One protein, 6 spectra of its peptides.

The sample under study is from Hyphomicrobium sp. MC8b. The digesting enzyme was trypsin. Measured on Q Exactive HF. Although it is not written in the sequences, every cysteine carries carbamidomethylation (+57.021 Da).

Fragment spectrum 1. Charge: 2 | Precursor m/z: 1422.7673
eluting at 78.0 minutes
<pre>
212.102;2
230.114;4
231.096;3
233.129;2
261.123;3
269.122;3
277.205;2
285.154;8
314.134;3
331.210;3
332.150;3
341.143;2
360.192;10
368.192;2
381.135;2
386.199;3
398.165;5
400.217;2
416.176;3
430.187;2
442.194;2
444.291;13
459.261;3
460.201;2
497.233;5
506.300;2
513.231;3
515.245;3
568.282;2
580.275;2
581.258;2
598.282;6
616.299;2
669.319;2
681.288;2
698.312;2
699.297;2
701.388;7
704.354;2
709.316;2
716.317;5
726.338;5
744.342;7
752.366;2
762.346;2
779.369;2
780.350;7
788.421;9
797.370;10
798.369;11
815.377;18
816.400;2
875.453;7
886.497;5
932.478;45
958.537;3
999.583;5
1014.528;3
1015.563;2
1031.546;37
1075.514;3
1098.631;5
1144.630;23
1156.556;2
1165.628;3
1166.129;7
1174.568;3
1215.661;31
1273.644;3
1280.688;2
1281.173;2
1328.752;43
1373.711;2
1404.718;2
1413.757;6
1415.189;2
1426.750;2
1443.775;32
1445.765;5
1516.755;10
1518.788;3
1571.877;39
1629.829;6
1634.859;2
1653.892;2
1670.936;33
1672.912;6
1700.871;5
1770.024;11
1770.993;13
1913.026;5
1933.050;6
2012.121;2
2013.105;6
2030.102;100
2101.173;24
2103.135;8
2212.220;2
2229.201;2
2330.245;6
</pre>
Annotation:
m/z 331.21: y3 +GVR
m/z 444.29: y4 +L
m/z 701.39: y7 +GAE
m/z 788.42: y8 +S
m/z 875.45: y9 +S
m/z 932.48: y10 +G
m/z 1031.55: y11 +V
m/z 1144.63: y12 +I
m/z 1215.66: y13 +A
m/z 1328.75: y14 +I
m/z 1443.78: y15 +D
m/z 1571.88: y16 +K
m/z 1670.94: y17 +V
m/z 1770.02: y18 +V
m/z 1933.05: y19 +Y
m/z 2030.10: y20 +P
m/z 1015.56: y20^2
m/z 2101.17: y21 +A
m/z 2229.20: y22 +Q
m/z 2330.25: y23 +T
m/z 1165.63: y23^2
m/z 1280.69: y25^2 +TE
m/z 285.15: b3 +VGQ
m/z 386.20: b4 +T
m/z 515.25: b5 +E
m/z 616.30: b6 +T
m/z 744.34: b7 +Q
m/z 815.38: b8 +A
m/z 1075.51: b10 +PY
m/z 1174.57: b11 +V
m/z 1273.64: b12 +V
m/z 1516.76: b14 +KD
m/z 1629.83: b15 +I
m/z 1700.87: b16 +A
m/z 1913.03: b18 +IV
m/z 1014.53: y11-NH3
m/z 1426.75: y15-NH3
m/z 1653.89: y17-NH3
m/z 958.54: y19-NH3^2
m/z 2012.12: y20-H2O
m/z 2013.11: y20-NH3
m/z 2212.22: y22-NH3
m/z 368.19: b4-H2O
m/z 497.23: b5-H2O
m/z 598.28: b6-H2O
m/z 726.34: b7-H2O
m/z 797.37: b8-H2O
m/z 798.37: b8-NH3
m/z 1156.56: b11-H2O
m/z 1413.76: prec-H2O^2
m/z 212.10: internal QT-H2O
m/z 230.11: internal QT
m/z 231.10: internal TE
m/z 233.13: internal PY-CO
m/z 261.12: internal PY
m/z 360.19: internal PYV
m/z 416.18: internal GQTE
m/z 459.26: internal PYVV
m/z 460.20: internal QTET
m/z 1166.13: y23^2 iso1
Proposed peptides:
1. VGQTETQAPYVVKDIAIVGSSGAELGVR (prob. 0.90)

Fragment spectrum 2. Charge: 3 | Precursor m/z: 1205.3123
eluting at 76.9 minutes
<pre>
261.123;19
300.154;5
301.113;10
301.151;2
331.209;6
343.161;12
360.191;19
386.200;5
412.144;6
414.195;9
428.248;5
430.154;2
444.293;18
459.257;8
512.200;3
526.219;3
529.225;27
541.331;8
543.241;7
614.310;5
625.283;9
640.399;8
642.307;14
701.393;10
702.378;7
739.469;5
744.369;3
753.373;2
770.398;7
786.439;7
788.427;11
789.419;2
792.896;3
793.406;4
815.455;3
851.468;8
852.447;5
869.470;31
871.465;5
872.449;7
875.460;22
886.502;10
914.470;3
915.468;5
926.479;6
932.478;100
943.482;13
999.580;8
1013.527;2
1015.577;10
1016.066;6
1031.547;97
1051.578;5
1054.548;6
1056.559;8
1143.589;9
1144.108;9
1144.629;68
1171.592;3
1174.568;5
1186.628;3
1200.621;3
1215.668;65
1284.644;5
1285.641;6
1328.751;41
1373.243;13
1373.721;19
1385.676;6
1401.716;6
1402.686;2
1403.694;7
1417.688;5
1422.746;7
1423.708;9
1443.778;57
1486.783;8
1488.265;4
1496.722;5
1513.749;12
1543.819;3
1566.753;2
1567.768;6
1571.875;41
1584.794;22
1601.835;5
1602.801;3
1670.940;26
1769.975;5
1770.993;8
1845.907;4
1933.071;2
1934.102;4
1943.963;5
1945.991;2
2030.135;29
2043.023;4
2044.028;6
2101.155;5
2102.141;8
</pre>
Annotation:
m/z 331.21: y3 +GVR
m/z 444.29: y4 +L
m/z 701.39: y7 +GAE
m/z 788.43: y8 +S
m/z 875.46: y9 +S
m/z 932.48: y10 +G
m/z 1031.55: y11 +V
m/z 1144.63: y12 +I
m/z 1215.67: y13 +A
m/z 1328.75: y14 +I
m/z 1443.78: y15 +D
m/z 1571.88: y16 +K
m/z 786.44: y16^2
m/z 1670.94: y17 +V
m/z 1933.07: y19 +YV
m/z 2030.14: y20 +P
m/z 1015.58: y20^2
m/z 2101.16: y21 +A
m/z 1422.75: y28^2
m/z 343.16: b3 +VEN
m/z 414.20: b4 +A
m/z 529.23: b5 +D
m/z 642.31: b6 +I
m/z 770.40: b7 +K
m/z 869.47: b8 +V
m/z 1054.55: b10 +GQ
m/z 1284.64: b12 +TE
m/z 1385.68: b13 +T
m/z 1513.75: b14 +Q
m/z 1584.79: b15 +A
m/z 792.90: b15^2
m/z 1943.96: b18 +PYV
m/z 2043.02: b19 +V
m/z 1143.59: b21^2 +KD
m/z 386.20: y8-NH3^2
m/z 914.47: y10-H2O
m/z 1013.53: y11-H2O
m/z 512.20: b5-NH3
m/z 625.28: b6-NH3
m/z 753.37: b7-NH3
m/z 851.47: b8-H2O
m/z 852.45: b8-NH3
m/z 1496.72: b14-NH3
m/z 1567.77: b15-NH3
m/z 614.31: a6
m/z 261.12: internal PY
m/z 300.15: internal ADI
m/z 301.11: internal NAD
m/z 301.15: internal TQA
m/z 360.19: internal PYV
m/z 428.25: internal ADIK
m/z 430.15: internal ENAD
m/z 459.26: internal PYVV
m/z 702.38: internal PYVVKD
m/z 1285.64: b12 iso1
m/z 2044.03: b19 iso1
m/z 2102.14: y21 iso1
Proposed peptides:
1. VENADIKVGQTETQAPYVVKDIAIVGSSGAELGVR (prob. 0.99)

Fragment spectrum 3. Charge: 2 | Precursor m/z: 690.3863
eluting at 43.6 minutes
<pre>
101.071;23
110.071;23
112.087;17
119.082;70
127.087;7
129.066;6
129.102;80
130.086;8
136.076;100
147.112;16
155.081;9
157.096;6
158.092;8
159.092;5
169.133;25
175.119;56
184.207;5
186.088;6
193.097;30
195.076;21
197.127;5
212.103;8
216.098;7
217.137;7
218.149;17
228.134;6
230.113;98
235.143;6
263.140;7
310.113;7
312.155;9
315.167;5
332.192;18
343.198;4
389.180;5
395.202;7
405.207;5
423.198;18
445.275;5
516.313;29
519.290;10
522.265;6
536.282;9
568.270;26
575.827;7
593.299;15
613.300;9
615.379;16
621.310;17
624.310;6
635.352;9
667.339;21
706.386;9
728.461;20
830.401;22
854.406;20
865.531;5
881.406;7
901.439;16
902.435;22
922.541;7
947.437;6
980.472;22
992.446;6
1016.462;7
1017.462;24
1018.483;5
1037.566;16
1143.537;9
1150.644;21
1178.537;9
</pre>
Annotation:
m/z 147.11: y1 +K
m/z 218.15: y2 +A
m/z 332.19: y3 +N
m/z 445.28: y4 +L
m/z 516.31: y5 +A
m/z 615.38: y6 +V
m/z 728.46: y7 +L
m/z 865.53: y8 +H
m/z 922.54: y9 +G
m/z 1037.57: y10 +D
m/z 519.29: y10^2
m/z 1150.64: y11 +L
m/z 575.83: y11^2
m/z 230.11: b2 +TQ
m/z 343.20: b3 +L
m/z 129.10: y1-H2O
m/z 130.09: y1-NH3
m/z 315.17: y3-NH3
m/z 212.10: b2-H2O
m/z 310.11: internal DGH
m/z 423.20: internal LDGH
m/z 101.07: imm Q
m/z 110.07: imm H
Proposed peptides:
1. TQLDGHLVALNAK (prob. 0.99)
Looks chimeric with: GVQGRDPSGPVDAYVYTER [z=3] - b2 157.10, y1 175.12, y3 405.21, y4 568.27, b6 613.30, y5 667.34, y6 830.40, b9 854.41, y7 901.44, y8 1016.46

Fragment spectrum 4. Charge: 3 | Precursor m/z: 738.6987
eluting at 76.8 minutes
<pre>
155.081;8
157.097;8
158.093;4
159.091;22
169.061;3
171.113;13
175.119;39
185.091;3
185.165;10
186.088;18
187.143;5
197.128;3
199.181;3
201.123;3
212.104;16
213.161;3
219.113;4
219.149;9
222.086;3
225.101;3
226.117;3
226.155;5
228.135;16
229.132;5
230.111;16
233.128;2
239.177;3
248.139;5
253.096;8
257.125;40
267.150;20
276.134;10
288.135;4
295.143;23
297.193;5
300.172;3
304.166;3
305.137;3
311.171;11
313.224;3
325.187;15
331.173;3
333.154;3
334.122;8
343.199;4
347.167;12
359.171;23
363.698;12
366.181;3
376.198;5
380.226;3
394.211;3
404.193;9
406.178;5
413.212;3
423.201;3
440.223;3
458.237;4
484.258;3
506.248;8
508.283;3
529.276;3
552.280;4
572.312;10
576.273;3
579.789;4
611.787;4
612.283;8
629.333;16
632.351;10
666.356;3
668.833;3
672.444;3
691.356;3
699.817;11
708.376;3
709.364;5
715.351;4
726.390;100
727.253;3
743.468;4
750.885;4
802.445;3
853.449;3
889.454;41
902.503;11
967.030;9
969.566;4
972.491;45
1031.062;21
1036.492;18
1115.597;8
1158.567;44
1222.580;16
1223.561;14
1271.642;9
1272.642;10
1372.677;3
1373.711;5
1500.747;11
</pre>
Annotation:
m/z 175.12: y1 +R
m/z 347.17: y3 +GD
m/z 572.31: y5 +PK
m/z 629.33: y6 +G
m/z 726.39: y7 +P
m/z 363.70: y7^2
m/z 889.45: y8 +Y
m/z 1036.49: y9 +M[Oxidation]
m/z 611.79: y10^2 +W
m/z 257.13: b3 +AGQ
m/z 404.19: b4 +F
m/z 158.09: y1-NH3
m/z 458.24: y4-NH3
m/z 708.38: y7-H2O
m/z 709.36: y7-NH3
m/z 972.49: y9-CH4SO
m/z 1158.57: y10-CH4SO
m/z 579.79: y10-CH4SO^2
m/z 229.13: a3
m/z 376.20: a4
m/z 212.10: internal GAT-H2O
m/z 228.14: internal VGA
m/z 230.11: internal GAT
m/z 304.17: internal FVG
m/z 333.15: internal GQF
m/z 343.20: internal GATL
m/z 394.21: internal FFV
m/z 423.20: internal QFF
m/z 552.28: internal PGPKGD
m/z 159.09: imm W
Proposed peptides:
1. AGQFFVGATLWM[Oxidation]YPGPKGDR (prob. 0.99)

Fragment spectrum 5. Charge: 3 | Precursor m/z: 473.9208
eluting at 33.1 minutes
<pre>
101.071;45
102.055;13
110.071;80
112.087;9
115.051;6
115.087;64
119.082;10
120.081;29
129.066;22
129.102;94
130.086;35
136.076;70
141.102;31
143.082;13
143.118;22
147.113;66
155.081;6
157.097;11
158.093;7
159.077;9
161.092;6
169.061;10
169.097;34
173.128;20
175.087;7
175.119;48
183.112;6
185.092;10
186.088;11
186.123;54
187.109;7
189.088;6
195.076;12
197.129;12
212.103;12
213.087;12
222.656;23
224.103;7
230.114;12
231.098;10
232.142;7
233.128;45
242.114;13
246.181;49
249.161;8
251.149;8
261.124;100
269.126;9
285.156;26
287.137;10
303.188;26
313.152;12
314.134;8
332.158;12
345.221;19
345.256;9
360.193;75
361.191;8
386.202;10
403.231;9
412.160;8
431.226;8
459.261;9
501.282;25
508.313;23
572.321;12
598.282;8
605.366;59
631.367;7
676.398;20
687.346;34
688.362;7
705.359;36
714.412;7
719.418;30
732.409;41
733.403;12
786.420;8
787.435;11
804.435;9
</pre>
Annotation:
m/z 147.11: y1 +K
m/z 246.18: y2 +V
m/z 173.13: y3^2 +V
m/z 508.31: y4 +Y
m/z 605.37: y5 +P
m/z 303.19: y5^2
m/z 676.40: y6 +A
m/z 157.10: b2 +VG
m/z 285.16: b3 +Q
m/z 386.20: b4 +T
m/z 130.09: y1-NH3
m/z 787.44: y7-NH3
m/z 598.28: b6-H2O
m/z 129.10: a2
m/z 269.13: internal GQT-H2O
m/z 287.14: internal GQT
m/z 332.16: internal APY
m/z 360.19: internal PYV
m/z 431.23: internal APYV
m/z 459.26: internal PYVV
m/z 101.07: imm Q
m/z 102.06: imm E
m/z 136.08: imm Y
Proposed peptides:
1. VGQTETQAPYVVK (prob. 0.99)

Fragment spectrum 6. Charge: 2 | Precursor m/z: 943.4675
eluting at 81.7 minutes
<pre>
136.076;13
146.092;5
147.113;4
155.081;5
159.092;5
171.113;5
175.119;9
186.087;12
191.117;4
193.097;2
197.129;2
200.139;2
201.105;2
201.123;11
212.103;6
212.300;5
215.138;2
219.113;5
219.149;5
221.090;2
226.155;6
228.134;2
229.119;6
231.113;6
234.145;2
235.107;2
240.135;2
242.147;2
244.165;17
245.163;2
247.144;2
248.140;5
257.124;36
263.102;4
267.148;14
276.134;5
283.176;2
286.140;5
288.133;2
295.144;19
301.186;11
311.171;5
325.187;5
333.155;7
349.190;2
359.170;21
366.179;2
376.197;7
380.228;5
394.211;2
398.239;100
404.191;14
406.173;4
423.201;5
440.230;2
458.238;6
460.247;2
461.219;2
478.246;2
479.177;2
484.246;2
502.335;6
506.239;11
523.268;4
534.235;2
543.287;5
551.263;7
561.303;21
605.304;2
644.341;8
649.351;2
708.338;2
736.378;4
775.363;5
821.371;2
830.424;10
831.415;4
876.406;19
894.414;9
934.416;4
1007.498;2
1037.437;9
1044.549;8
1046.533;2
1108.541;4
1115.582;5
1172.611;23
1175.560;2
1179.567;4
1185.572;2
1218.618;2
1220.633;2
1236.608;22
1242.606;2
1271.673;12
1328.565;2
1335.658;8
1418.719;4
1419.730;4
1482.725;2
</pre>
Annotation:
m/z 147.11: y1 +K
m/z 244.17: y2 +P
m/z 301.19: y3 +G
m/z 398.24: y4 +P
m/z 561.30: y5 +Y
m/z 708.34: y6 +M[Oxidation]
m/z 894.41: y7 +W
m/z 1007.50: y8 +L
m/z 1108.54: y9 +T
m/z 1236.61: y11 +GA
m/z 1335.66: y12 +V
m/z 1482.73: y13 +F
m/z 257.12: b3 +AGQ
m/z 404.19: b4 +F
m/z 551.26: b5 +F
m/z 226.16: y2-H2O
m/z 283.18: y3-H2O
m/z 380.23: y4-H2O
m/z 644.34: y6-CH4SO
m/z 1044.55: y9-CH4SO
m/z 1115.58: y10-CH4SO
m/z 1172.61: y11-CH4SO
m/z 1271.67: y12-CH4SO
m/z 534.24: b5-NH3
m/z 376.20: a4
m/z 523.27: a5
m/z 155.08: internal PG
m/z 186.09: internal GQ
m/z 197.13: internal TL-H2O
m/z 215.14: internal TL
m/z 219.15: internal FV-CO
m/z 228.13: internal VGA
m/z 247.14: internal FV
m/z 248.14: internal QF-CO
m/z 267.15: internal FF-CO
m/z 276.13: internal QF
m/z 295.14: internal FF
m/z 333.16: internal GQF
m/z 394.21: internal FFV
m/z 423.20: internal QFF
m/z 136.08: imm Y
m/z 159.09: imm W
Proposed peptides:
1. AGQFFVGATLWM[Oxidation]YPGPK (prob. 0.99)

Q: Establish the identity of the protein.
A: Methanol dehydrogenase (Cytochrome) large subunit apoprotein (SAMN04488557_2193, A0A1I7NHC5, Hyphomicrobium facile).

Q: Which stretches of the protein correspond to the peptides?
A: TQLDGHLVALNAK (159-171), VENADIKVGQTETQAPYVVKDIAIVGSSGAELGVR (179-213), VGQTETQAPYVVK (186-198), VGQTETQAPYVVKDIAIVGSSGAELGVR (186-213), AGQFFVGATLWMYPGPK (459-475), AGQFFVGATLWMYPGPKGDR (459-478).

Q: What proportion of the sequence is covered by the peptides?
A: Of 629 residues, they cover 68 (11%).